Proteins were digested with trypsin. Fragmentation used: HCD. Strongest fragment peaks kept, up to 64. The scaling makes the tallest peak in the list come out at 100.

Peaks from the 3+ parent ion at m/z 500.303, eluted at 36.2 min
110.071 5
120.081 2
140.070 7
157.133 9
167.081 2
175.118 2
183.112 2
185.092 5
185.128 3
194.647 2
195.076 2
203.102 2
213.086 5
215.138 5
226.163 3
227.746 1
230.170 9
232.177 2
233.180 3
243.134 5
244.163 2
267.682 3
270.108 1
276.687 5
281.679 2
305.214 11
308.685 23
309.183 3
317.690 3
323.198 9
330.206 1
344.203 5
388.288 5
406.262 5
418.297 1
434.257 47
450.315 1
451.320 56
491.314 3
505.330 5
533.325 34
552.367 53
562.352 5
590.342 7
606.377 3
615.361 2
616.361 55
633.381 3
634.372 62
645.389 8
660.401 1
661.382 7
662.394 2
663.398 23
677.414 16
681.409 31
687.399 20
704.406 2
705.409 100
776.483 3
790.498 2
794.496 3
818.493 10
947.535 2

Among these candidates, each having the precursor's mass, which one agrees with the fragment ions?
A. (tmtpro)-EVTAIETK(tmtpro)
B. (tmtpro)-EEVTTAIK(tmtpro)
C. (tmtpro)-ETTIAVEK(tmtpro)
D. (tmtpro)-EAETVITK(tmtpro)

The answer is A.

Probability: 0.99
Interpreted peaks:
* 451.320 = y1
* 226.163 = y1 2+
* 552.367 = y2
* 276.687 = y2 2+
* 681.409 = y3
* 794.496 = y4
* 434.257 = b1
* 533.325 = b2
* 634.372 = b3
* 705.409 = b4
* 818.493 = b5
* 947.535 = b6
* 267.682 = y2-H2O 2+
* 663.398 = y3-H2O
* 776.483 = y4-H2O
* 616.361 = b3-H2O
* 687.399 = b4-H2O
* 406.262 = a1
* 505.330 = a2
* 606.377 = a3
* 677.414 = a4
* 790.498 = a5
* 157.133 = int AI-CO
* 185.128 = int AI
* 215.138 = int IE-CO
* 243.134 = int IE
* 305.214 = intact tag